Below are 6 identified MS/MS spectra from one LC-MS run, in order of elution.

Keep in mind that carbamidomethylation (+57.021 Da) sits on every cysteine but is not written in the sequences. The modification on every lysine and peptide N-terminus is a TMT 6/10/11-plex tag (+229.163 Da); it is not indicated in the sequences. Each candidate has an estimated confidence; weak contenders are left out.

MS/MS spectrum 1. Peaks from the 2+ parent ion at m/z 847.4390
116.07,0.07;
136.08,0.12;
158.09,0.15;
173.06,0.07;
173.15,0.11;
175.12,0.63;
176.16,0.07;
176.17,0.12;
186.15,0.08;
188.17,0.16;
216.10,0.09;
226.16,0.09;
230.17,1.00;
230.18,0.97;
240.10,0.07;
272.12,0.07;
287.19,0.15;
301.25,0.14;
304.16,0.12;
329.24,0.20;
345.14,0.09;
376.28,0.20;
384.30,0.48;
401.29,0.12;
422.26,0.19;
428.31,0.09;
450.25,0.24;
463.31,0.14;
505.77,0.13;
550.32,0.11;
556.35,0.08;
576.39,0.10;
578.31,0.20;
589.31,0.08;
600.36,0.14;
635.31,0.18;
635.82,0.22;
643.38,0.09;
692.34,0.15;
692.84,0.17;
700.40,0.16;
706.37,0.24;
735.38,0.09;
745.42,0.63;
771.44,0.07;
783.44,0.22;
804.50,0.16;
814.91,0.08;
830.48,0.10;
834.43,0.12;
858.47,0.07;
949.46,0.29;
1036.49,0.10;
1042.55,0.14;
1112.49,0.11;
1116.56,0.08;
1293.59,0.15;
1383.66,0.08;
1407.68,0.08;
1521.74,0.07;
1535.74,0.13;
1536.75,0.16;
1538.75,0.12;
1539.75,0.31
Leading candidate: GYQQQDSQELLR
Confidence: very high
Formula: C69[13C]4H117N20[15N]O25
Backbone bonds with an ion: 9 of 11
Taxon: Homo sapiens
Precursor neutral mass: 1692.863 Da
Peak identities:
116.07,0.07 <unassigned>;
136.08,0.12 <immonium Y>;
158.09,0.15 <y1-NH3>;
173.06,0.07 <unassigned>;
173.15,0.11 <unassigned>;
175.12,0.63 <y1>;
176.16,0.07 <unassigned>;
176.17,0.12 <unassigned>;
186.15,0.08 <unassigned>;
188.17,0.16 <unassigned>;
216.10,0.09 <unassigned>;
226.16,0.09 <unassigned>;
230.17,1.00 <intact tag>;
230.18,0.97 <unassigned>;
240.10,0.07 <unassigned>;
272.12,0.07 <unassigned>;
287.19,0.15 <b1>;
301.25,0.14 <unassigned>;
304.16,0.12 <unassigned>;
329.24,0.20 <unassigned>;
345.14,0.09 <internal-SQE>;
376.28,0.20 <unassigned>;
384.30,0.48 <unassigned>;
401.29,0.12 <y3>;
422.26,0.19 <a2>;
428.31,0.09 <unassigned>;
450.25,0.24 <b2>;
463.31,0.14 <unassigned>;
505.77,0.13 <unassigned>;
550.32,0.11 <a3>;
556.35,0.08 <unassigned>;
576.39,0.10 <unassigned>;
578.31,0.20 <b3>;
589.31,0.08 <unassigned>;
600.36,0.14 <unassigned>;
635.31,0.18 <unassigned>;
635.82,0.22 <unassigned>;
643.38,0.09 <unassigned>;
692.34,0.15 <unassigned>;
692.84,0.17 <unassigned>;
700.40,0.16 <unassigned>;
706.37,0.24 <b4>;
735.38,0.09 <unassigned>;
745.42,0.63 <y6>;
771.44,0.07 <unassigned>;
783.44,0.22 <unassigned>;
804.50,0.16 <unassigned>;
814.91,0.08 <unassigned>;
830.48,0.10 <unassigned>;
834.43,0.12 <b5>;
858.47,0.07 <unassigned>;
949.46,0.29 <b6>;
1036.49,0.10 <b7>;
1042.55,0.14 <unassigned>;
1112.49,0.11 <unassigned>;
1116.56,0.08 <y9>;
1293.59,0.15 <b9>;
1383.66,0.08 <unassigned>;
1407.68,0.08 <y11>;
1521.74,0.07 <unassigned>;
1535.74,0.13 <unassigned>;
1536.75,0.16 <unassigned>;
1538.75,0.12 <unassigned>;
1539.75,0.31 <unassigned>

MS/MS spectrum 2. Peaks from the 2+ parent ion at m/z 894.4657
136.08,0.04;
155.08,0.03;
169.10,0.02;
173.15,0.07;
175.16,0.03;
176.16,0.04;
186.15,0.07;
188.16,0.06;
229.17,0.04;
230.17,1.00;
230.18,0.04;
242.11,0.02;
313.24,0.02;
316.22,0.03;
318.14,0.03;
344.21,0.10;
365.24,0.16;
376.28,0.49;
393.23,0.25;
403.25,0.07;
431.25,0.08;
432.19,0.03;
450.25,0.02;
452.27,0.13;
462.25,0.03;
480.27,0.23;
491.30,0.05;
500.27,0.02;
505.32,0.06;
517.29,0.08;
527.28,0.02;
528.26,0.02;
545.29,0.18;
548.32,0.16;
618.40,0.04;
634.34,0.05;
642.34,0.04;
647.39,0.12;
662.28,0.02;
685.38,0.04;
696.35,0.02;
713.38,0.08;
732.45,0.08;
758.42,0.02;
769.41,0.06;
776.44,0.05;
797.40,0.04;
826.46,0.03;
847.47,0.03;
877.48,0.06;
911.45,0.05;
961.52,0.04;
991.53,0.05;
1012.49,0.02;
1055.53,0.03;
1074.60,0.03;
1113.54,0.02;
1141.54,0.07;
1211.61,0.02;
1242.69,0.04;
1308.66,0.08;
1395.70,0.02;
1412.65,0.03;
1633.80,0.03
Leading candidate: YSPGYNTEVGDK
Confidence: very high
Formula: C74[13C]8H124N16[15N]2O26
Backbone bonds with an ion: 11 of 11
Taxon: Homo sapiens
Precursor neutral mass: 1786.917 Da
Peak identities:
136.08,0.04 <immonium Y>;
155.08,0.03 <internal-PG>;
169.10,0.02 <unassigned>;
173.15,0.07 <unassigned>;
175.16,0.03 <unassigned>;
176.16,0.04 <unassigned>;
186.15,0.07 <unassigned>;
188.16,0.06 <unassigned>;
229.17,0.04 <unassigned>;
230.17,1.00 <intact tag>;
230.18,0.04 <unassigned>;
242.11,0.02 <internal-SPG>;
313.24,0.02 <unassigned>;
316.22,0.03 <unassigned>;
318.14,0.03 <internal-PGY>;
344.21,0.10 <unassigned>;
365.24,0.16 <a1>;
376.28,0.49 <y1>;
393.23,0.25 <b1>;
403.25,0.07 <unassigned>;
431.25,0.08 <unassigned>;
432.19,0.03 <internal-PGYN>;
450.25,0.02 <unassigned>;
452.27,0.13 <a2>;
462.25,0.03 <b2-H2O>;
480.27,0.23 <b2>;
491.30,0.05 <y2>;
500.27,0.02 <unassigned>;
505.32,0.06 <unassigned>;
517.29,0.08 <unassigned>;
527.28,0.02 <unassigned>;
528.26,0.02 <unassigned>;
545.29,0.18 <unassigned>;
548.32,0.16 <y3>;
618.40,0.04 <unassigned>;
634.34,0.05 <b4>;
642.34,0.04 <unassigned>;
647.39,0.12 <y4>;
662.28,0.02 <internal-PGYNTE>;
685.38,0.04 <unassigned>;
696.35,0.02 <unassigned>;
713.38,0.08 <unassigned>;
732.45,0.08 <unassigned>;
758.42,0.02 <y5-H2O>;
769.41,0.06 <a5>;
776.44,0.05 <y5>;
797.40,0.04 <b5>;
826.46,0.03 <unassigned>;
847.47,0.03 <unassigned>;
877.48,0.06 <y6>;
911.45,0.05 <b6>;
961.52,0.04 <unassigned>;
991.53,0.05 <y7>;
1012.49,0.02 <b7>;
1055.53,0.03 <unassigned>;
1074.60,0.03 <unassigned>;
1113.54,0.02 <a8>;
1141.54,0.07 <b8>;
1211.61,0.02 <y9>;
1242.69,0.04 <unassigned>;
1308.66,0.08 <y10>;
1395.70,0.02 <y11>;
1412.65,0.03 <b11>;
1633.80,0.03 <unassigned>

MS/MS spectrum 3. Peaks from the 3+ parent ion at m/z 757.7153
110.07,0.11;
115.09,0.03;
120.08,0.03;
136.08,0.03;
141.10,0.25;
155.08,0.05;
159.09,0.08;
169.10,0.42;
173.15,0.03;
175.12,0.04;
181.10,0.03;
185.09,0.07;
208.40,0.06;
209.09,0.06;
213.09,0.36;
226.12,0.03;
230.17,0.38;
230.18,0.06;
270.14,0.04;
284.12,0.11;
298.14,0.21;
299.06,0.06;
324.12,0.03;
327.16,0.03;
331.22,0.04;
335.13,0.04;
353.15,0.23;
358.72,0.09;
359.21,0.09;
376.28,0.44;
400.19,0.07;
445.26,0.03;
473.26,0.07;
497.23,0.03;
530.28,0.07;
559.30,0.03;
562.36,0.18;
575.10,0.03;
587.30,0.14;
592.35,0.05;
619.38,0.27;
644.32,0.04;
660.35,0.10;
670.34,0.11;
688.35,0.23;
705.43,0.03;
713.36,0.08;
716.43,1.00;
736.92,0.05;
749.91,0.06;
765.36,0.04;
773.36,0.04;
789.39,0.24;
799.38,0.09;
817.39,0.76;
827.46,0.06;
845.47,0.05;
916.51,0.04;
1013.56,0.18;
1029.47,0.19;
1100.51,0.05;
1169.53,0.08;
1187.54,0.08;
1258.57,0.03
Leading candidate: ENGGTEPDASAPAEPGWK
Confidence: very high
Formula: C93[13C]8H153N23[15N]2O34
Backbone bonds with an ion: 16 of 17
Taxon: Homo sapiens
Precursor neutral mass: 2270.124 Da
Peak identities:
110.07,0.11 <unassigned>;
115.09,0.03 <unassigned>;
120.08,0.03 <unassigned>;
136.08,0.03 <unassigned>;
141.10,0.25 <internal-AP-CO>;
155.08,0.05 <internal-PG>;
159.09,0.08 <immonium W>;
169.10,0.42 <internal-AP>;
173.15,0.03 <unassigned>;
175.12,0.04 <unassigned>;
181.10,0.03 <unassigned>;
185.09,0.07 <internal-PD-CO>;
208.40,0.06 <unassigned>;
209.09,0.06 <unassigned>;
213.09,0.36 <internal-PD>;
226.12,0.03 <unassigned>;
230.17,0.38 <intact tag>;
230.18,0.06 <unassigned>;
270.14,0.04 <unassigned>;
284.12,0.11 <internal-PDA>;
298.14,0.21 <internal-PAE>;
299.06,0.06 <unassigned>;
324.12,0.03 <unassigned>;
327.16,0.03 <unassigned>;
331.22,0.04 <a1>;
335.13,0.04 <unassigned>;
353.15,0.23 <unassigned>;
358.72,0.09 <y4++>;
359.21,0.09 <b1>;
376.28,0.44 <y1>;
400.19,0.07 <unassigned>;
445.26,0.03 <a2>;
473.26,0.07 <b2>;
497.23,0.03 <unassigned>;
530.28,0.07 <b3>;
559.30,0.03 <a4>;
562.36,0.18 <y2>;
575.10,0.03 <unassigned>;
587.30,0.14 <b4>;
592.35,0.05 <unassigned>;
619.38,0.27 <y3>;
644.32,0.04 <unassigned>;
660.35,0.10 <a5>;
670.34,0.11 <b5-H2O>;
688.35,0.23 <b5>;
705.43,0.03 <unassigned>;
713.36,0.08 <unassigned>;
716.43,1.00 <y4>;
736.92,0.05 <unassigned>;
749.91,0.06 <unassigned>;
765.36,0.04 <unassigned>;
773.36,0.04 <unassigned>;
789.39,0.24 <a6>;
799.38,0.09 <b6-H2O>;
817.39,0.76 <b6>;
827.46,0.06 <y5-H2O>;
845.47,0.05 <y5>;
916.51,0.04 <y6>;
1013.56,0.18 <y7>;
1029.47,0.19 <b8>;
1100.51,0.05 <b9>;
1169.53,0.08 <b10-H2O>;
1187.54,0.08 <b10>;
1258.57,0.03 <b11>

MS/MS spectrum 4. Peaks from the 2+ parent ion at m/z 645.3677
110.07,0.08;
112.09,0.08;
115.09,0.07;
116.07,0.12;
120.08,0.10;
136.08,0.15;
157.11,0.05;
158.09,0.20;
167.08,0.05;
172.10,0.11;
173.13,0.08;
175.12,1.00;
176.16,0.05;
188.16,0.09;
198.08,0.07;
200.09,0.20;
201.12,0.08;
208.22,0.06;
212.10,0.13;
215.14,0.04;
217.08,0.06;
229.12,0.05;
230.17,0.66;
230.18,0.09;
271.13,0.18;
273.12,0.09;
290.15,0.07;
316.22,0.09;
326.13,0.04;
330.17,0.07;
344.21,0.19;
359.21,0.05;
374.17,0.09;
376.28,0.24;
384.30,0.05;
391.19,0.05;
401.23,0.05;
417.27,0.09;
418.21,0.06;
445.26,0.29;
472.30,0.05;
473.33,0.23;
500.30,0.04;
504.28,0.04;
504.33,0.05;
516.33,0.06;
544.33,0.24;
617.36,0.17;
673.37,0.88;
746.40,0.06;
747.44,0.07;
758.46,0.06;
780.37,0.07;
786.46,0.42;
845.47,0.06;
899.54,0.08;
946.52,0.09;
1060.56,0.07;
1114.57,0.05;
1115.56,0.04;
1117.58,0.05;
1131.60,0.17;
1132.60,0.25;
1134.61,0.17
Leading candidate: NTVELLTDR
Confidence: very high
Formula: C52[13C]4H97N14[15N]O19
Backbone bonds with an ion: 8 of 8
Taxon: Homo sapiens
Precursor neutral mass: 1288.721 Da
Peak identities:
110.07,0.08 <unassigned>;
112.09,0.08 <immonium R-NH3>;
115.09,0.07 <unassigned>;
116.07,0.12 <unassigned>;
120.08,0.10 <unassigned>;
136.08,0.15 <unassigned>;
157.11,0.05 <y1-H2O>;
158.09,0.20 <y1-NH3>;
167.08,0.05 <unassigned>;
172.10,0.11 <unassigned>;
173.13,0.08 <internal-TV-CO>;
175.12,1.00 <y1>;
176.16,0.05 <unassigned>;
188.16,0.09 <unassigned>;
198.08,0.07 <unassigned>;
200.09,0.20 <unassigned>;
201.12,0.08 <internal-TV>;
208.22,0.06 <unassigned>;
212.10,0.13 <unassigned>;
215.14,0.04 <internal-LT>;
217.08,0.06 <internal-TD>;
229.12,0.05 <internal-VE>;
230.17,0.66 <intact tag>;
230.18,0.09 <unassigned>;
271.13,0.18 <unassigned>;
273.12,0.09 <y2-NH3>;
290.15,0.07 <y2>;
316.22,0.09 <a1>;
326.13,0.04 <unassigned>;
330.17,0.07 <internal-TVE>;
344.21,0.19 <b1>;
359.21,0.05 <unassigned>;
374.17,0.09 <y3-NH3>;
376.28,0.24 <unassigned>;
384.30,0.05 <unassigned>;
391.19,0.05 <y3>;
401.23,0.05 <unassigned>;
417.27,0.09 <a2>;
418.21,0.06 <unassigned>;
445.26,0.29 <b2>;
472.30,0.05 <unassigned>;
473.33,0.23 <unassigned>;
500.30,0.04 <unassigned>;
504.28,0.04 <y4>;
504.33,0.05 <unassigned>;
516.33,0.06 <a3>;
544.33,0.24 <b3>;
617.36,0.17 <y5>;
673.37,0.88 <b4>;
746.40,0.06 <y6>;
747.44,0.07 <unassigned>;
758.46,0.06 <a5>;
780.37,0.07 <unassigned>;
786.46,0.42 <b5>;
845.47,0.06 <y7>;
899.54,0.08 <b6>;
946.52,0.09 <y8>;
1060.56,0.07 <unassigned>;
1114.57,0.05 <unassigned>;
1115.56,0.04 <unassigned>;
1117.58,0.05 <unassigned>;
1131.60,0.17 <unassigned>;
1132.60,0.25 <unassigned>;
1134.61,0.17 <unassigned>

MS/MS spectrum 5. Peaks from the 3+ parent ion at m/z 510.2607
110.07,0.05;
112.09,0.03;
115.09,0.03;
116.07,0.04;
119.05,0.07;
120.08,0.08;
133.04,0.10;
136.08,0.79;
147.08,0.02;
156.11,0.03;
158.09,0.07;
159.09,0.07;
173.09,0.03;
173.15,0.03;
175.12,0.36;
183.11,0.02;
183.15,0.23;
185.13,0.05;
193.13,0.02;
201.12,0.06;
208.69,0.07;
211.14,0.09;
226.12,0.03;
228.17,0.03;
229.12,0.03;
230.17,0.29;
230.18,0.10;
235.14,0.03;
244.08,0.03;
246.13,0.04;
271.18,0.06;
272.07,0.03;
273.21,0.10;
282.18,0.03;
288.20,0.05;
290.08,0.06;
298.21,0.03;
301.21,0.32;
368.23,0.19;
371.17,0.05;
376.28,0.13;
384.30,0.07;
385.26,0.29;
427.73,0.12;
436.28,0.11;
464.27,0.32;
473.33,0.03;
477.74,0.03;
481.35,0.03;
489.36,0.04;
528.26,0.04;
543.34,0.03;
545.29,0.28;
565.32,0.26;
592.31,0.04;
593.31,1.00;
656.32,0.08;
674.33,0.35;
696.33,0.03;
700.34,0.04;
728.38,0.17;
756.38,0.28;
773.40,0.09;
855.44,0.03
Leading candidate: AYEYVECPIR
Confidence: very high
Formula: C66[13C]4H106N15[15N]O20S
Backbone bonds with an ion: 9 of 9
Taxon: Homo sapiens
Precursor neutral mass: 1527.760 Da
Peak identities:
110.07,0.05 <unassigned>;
112.09,0.03 <immonium R-NH3>;
115.09,0.03 <unassigned>;
116.07,0.04 <unassigned>;
119.05,0.07 <unassigned>;
120.08,0.08 <unassigned>;
133.04,0.10 <immonium C(cam)>;
136.08,0.79 <immonium Y>;
147.08,0.02 <unassigned>;
156.11,0.03 <unassigned>;
158.09,0.07 <y1-NH3>;
159.09,0.07 <unassigned>;
173.09,0.03 <unassigned>;
173.15,0.03 <unassigned>;
175.12,0.36 <y1>;
183.11,0.02 <unassigned>;
183.15,0.23 <internal-PI-CO>;
185.13,0.05 <unassigned>;
193.13,0.02 <y3++>;
201.12,0.06 <internal-VE-CO>;
208.69,0.07 <unassigned>;
211.14,0.09 <internal-PI>;
226.12,0.03 <unassigned>;
228.17,0.03 <unassigned>;
229.12,0.03 <internal-VE>;
230.17,0.29 <intact tag>;
230.18,0.10 <unassigned>;
235.14,0.03 <unassigned>;
244.08,0.03 <unassigned>;
246.13,0.04 <unassigned>;
271.18,0.06 <y2-NH3>;
272.07,0.03 <internal-EC-H2O>;
273.21,0.10 <a1>;
282.18,0.03 <unassigned>;
288.20,0.05 <y2>;
290.08,0.06 <internal-EC>;
298.21,0.03 <unassigned>;
301.21,0.32 <b1>;
368.23,0.19 <y3-NH3>;
371.17,0.05 <internal-CPI>;
376.28,0.13 <unassigned>;
384.30,0.07 <unassigned>;
385.26,0.29 <y3>;
427.73,0.12 <unassigned>;
436.28,0.11 <a2>;
464.27,0.32 <b2>;
473.33,0.03 <unassigned>;
477.74,0.03 <unassigned>;
481.35,0.03 <unassigned>;
489.36,0.04 <unassigned>;
528.26,0.04 <y4-NH3>;
543.34,0.03 <unassigned>;
545.29,0.28 <y4>;
565.32,0.26 <a3>;
592.31,0.04 <unassigned>;
593.31,1.00 <b3>;
656.32,0.08 <y5-H2O>;
674.33,0.35 <y5>;
696.33,0.03 <unassigned>;
700.34,0.04 <unassigned>;
728.38,0.17 <a4>;
756.38,0.28 <b4>;
773.40,0.09 <y6>;
855.44,0.03 <b5>

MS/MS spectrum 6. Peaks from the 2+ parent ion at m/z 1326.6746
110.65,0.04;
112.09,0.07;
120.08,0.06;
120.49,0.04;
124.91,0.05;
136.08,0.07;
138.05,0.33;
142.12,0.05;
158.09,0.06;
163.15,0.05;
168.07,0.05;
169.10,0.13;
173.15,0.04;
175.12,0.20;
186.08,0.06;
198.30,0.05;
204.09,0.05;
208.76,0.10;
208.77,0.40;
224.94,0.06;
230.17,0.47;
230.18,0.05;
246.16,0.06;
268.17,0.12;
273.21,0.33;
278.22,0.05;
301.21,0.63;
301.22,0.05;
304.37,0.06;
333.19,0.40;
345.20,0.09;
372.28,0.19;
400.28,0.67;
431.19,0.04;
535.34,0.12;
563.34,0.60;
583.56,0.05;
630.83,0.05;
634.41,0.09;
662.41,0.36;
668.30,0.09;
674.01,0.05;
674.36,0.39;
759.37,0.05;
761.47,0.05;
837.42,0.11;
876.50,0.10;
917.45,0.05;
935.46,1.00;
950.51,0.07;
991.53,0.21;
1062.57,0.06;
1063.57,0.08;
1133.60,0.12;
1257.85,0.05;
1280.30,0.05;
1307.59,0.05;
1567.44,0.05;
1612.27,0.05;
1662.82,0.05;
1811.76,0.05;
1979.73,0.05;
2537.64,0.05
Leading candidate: AVYVVDDAAVLGAEDPAVYGDSAR
Confidence: very high
Formula: C114[13C]4H183N28[15N]O40
Backbone bonds with an ion: 15 of 23
Taxon: Homo sapiens
Precursor neutral mass: 2651.335 Da
Peak identities:
110.65,0.04 <unassigned>;
112.09,0.07 <immonium R-NH3>;
120.08,0.06 <unassigned>;
120.49,0.04 <unassigned>;
124.91,0.05 <unassigned>;
136.08,0.07 <immonium Y>;
138.05,0.33 <unassigned>;
142.12,0.05 <unassigned>;
158.09,0.06 <y1-NH3>;
163.15,0.05 <unassigned>;
168.07,0.05 <unassigned>;
169.10,0.13 <internal-PA>;
173.15,0.04 <unassigned>;
175.12,0.20 <y1>;
186.08,0.06 <unassigned>;
198.30,0.05 <unassigned>;
204.09,0.05 <unassigned>;
208.76,0.10 <unassigned>;
208.77,0.40 <unassigned>;
224.94,0.06 <unassigned>;
230.17,0.47 <intact tag>;
230.18,0.05 <unassigned>;
246.16,0.06 <y2>;
268.17,0.12 <internal-PAV>;
273.21,0.33 <a1>;
278.22,0.05 <unassigned>;
301.21,0.63 <b1>;
301.22,0.05 <unassigned>;
304.37,0.06 <unassigned>;
333.19,0.40 <y3>;
345.20,0.09 <unassigned>;
372.28,0.19 <a2>;
400.28,0.67 <b2>;
431.19,0.04 <y4-NH3>;
535.34,0.12 <a3>;
563.34,0.60 <b3>;
583.56,0.05 <unassigned>;
630.83,0.05 <unassigned>;
634.41,0.09 <a4>;
662.41,0.36 <b4>;
668.30,0.09 <y6>;
674.01,0.05 <unassigned>;
674.36,0.39 <unassigned>;
759.37,0.05 <unassigned>;
761.47,0.05 <b5>;
837.42,0.11 <unassigned>;
876.50,0.10 <b6>;
917.45,0.05 <y9-H2O>;
935.46,1.00 <y9>;
950.51,0.07 <unassigned>;
991.53,0.21 <b7>;
1062.57,0.06 <b8>;
1063.57,0.08 <b8 iso1>;
1133.60,0.12 <b9>;
1257.85,0.05 <unassigned>;
1280.30,0.05 <unassigned>;
1307.59,0.05 <y13>;
1567.44,0.05 <unassigned>;
1612.27,0.05 <unassigned>;
1662.82,0.05 <unassigned>;
1811.76,0.05 <unassigned>;
1979.73,0.05 <unassigned>;
2537.64,0.05 <unassigned>

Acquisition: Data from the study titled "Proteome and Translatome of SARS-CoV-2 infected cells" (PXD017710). Organism: Homo sapiens. Human cells were infected with SARS-CoV-2 and their proteome and translatome were profiled at 2, 6, 10 and 24 hours after infection. Samples were multiplexed with TMT labelling, with a bridge channel of control sample, and the pooled multiplex was fractionated by high-pH reversed-phase chromatography. Experimental condition: run type: fraction series; material: cells; fraction: 2. Digestion protease: trypsin. Mass spectrometer Q Exactive HF, fragmentation HCD.